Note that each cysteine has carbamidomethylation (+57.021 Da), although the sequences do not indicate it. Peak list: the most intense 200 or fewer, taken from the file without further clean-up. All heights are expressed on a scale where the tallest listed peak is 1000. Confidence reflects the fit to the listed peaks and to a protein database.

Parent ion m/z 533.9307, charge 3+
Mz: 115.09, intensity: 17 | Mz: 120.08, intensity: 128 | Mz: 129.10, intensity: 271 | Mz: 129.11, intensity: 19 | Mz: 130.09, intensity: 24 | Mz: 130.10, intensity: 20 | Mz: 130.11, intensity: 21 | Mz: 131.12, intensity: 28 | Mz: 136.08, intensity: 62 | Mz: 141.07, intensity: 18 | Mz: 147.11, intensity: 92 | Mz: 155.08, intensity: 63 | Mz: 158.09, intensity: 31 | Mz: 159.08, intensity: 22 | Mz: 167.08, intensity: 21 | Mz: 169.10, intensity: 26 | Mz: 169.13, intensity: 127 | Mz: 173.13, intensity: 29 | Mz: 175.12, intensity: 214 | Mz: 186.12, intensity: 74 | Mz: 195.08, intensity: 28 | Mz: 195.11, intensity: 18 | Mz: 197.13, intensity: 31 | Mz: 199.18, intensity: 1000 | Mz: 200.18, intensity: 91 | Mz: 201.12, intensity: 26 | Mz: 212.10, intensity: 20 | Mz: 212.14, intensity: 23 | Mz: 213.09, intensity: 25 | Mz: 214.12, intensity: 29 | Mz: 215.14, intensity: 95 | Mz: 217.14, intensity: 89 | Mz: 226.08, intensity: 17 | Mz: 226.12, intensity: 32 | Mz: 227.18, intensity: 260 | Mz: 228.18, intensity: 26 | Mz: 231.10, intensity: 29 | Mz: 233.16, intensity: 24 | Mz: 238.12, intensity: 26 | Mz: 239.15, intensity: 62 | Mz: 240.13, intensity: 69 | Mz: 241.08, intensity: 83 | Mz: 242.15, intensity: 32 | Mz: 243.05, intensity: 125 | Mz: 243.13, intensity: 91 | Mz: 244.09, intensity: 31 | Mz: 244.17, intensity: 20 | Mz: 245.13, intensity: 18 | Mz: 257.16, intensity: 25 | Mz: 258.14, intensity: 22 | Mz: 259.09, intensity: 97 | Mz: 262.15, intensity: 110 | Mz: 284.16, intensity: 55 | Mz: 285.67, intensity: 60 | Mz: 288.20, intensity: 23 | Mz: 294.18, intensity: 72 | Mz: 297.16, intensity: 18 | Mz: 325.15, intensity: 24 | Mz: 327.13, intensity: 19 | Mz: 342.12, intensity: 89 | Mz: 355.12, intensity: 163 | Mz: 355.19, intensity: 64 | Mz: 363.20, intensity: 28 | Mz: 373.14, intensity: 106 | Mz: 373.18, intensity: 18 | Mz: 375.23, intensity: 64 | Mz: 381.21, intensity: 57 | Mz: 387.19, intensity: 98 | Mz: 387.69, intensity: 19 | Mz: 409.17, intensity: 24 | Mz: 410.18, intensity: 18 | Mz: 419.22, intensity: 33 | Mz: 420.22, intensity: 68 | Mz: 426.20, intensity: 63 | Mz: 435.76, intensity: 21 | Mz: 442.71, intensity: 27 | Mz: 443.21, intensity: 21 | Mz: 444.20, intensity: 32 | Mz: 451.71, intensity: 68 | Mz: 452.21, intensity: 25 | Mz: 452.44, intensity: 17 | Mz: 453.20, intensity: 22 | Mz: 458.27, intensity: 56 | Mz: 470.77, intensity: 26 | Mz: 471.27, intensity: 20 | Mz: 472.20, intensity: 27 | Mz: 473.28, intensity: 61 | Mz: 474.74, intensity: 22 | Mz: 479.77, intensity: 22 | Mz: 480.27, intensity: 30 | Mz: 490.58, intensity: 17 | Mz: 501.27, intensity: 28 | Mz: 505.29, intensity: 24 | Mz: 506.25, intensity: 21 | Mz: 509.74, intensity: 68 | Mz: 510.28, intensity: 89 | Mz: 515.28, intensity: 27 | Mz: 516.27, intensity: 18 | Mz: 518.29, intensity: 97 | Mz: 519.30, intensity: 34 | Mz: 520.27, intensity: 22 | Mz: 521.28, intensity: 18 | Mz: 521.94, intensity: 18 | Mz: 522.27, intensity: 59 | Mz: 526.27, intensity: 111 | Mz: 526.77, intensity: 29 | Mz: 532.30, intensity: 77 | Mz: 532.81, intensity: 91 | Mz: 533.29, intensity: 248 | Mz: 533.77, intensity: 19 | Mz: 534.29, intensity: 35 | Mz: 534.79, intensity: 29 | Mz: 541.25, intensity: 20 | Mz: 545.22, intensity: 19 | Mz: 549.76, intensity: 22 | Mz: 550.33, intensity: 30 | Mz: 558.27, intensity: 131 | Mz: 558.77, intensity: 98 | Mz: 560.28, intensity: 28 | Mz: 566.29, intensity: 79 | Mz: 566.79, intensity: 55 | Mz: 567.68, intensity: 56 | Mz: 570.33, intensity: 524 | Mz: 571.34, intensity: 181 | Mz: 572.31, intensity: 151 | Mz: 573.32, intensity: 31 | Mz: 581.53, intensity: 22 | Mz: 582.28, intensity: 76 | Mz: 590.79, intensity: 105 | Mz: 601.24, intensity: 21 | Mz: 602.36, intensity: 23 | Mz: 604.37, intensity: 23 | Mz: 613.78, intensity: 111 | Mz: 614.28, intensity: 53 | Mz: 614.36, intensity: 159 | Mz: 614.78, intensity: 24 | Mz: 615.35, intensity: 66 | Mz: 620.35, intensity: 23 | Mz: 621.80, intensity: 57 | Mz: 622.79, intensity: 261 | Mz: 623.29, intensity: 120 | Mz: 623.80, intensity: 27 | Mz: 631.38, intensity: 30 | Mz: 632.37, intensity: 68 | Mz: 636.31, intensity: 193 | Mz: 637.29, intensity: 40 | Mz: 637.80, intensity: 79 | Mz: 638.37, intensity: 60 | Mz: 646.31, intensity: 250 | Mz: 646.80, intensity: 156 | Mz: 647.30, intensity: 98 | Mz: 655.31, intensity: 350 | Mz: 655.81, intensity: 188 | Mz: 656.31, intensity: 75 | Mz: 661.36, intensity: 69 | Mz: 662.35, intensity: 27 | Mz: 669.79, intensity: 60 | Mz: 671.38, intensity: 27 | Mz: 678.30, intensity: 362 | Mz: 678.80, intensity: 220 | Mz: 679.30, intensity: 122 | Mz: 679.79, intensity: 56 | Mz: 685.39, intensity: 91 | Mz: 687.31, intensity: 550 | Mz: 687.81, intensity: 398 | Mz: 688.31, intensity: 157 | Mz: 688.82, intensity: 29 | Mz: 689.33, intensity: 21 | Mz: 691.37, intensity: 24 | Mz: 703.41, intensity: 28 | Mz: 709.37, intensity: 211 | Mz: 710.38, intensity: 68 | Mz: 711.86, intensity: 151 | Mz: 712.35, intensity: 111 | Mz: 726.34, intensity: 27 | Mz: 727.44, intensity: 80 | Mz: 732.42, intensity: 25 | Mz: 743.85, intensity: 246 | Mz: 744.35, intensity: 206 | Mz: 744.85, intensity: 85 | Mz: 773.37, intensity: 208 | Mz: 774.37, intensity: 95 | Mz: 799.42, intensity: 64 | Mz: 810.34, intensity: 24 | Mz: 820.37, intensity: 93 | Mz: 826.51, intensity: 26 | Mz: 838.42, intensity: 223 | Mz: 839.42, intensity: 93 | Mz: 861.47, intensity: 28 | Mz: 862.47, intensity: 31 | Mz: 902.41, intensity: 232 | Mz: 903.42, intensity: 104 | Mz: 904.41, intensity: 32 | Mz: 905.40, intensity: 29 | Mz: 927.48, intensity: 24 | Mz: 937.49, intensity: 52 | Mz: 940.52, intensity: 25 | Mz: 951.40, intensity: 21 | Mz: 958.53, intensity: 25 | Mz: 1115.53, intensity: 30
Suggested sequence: LLEENVEHNM(+15.99)ISR
Certainty: 0.99
Molecular formula: C66H110N20O24S | Precursor error: -1.2 ppm | Bonds covered: 11 of 12 | Protein match: Probable helicase senataxin (SETX, Q7Z333) | Observed mass: 1598.770 Da
Peak identities:
175.12: y1
262.15: y2
375.23: y3
522.27: y4
636.31: y5
773.37: y6
387.19: y6^2
902.41: y7
451.71: y7^2
1115.53: y9
558.27: y9^2
622.79: y10^2
687.31: y11^2
743.85: y12^2
227.18: b2
158.09: y1-17
458.27: y4-64
572.31: y5-64
709.37: y6-64
355.19: y6-64^2
838.42: y7-64
442.71: y7-18^2
526.27: y9-64^2
549.76: y9-17^2
590.79: y10-64^2
613.78: y10-18^2
614.28: y10-17^2
655.31: y11-64^2
678.30: y11-18^2
711.86: y12-64^2
199.18: a2
355.12: internal-EEN-18
373.14: internal-EEN
472.20: internal-EENV
200.18: a2 iso1
228.18: b2 iso1
387.69: y6^2 iso1
443.21: y7-18^2 iso1
452.21: y7^2 iso1
526.77: y9-64^2 iso1
558.77: y9^2 iso1
573.32: y5-64 iso1
614.78: y10-17^2 iso1
623.29: y10^2 iso1
623.80: y10^2 iso2
655.81: y11-64^2 iso1
656.31: y11-64^2 iso2
678.80: y11-18^2 iso1
687.81: y11^2 iso1
688.31: y11^2 iso2
688.82: y11^2 iso3
710.38: y6-64 iso1
744.35: y12^2 iso1
744.85: y12^2 iso2
774.37: y6 iso1
839.42: y7-64 iso1

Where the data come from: organism=Homo sapiens. Experimental condition: method: label-free. Protease for the digest: trypsin. Fragmentation: HCD.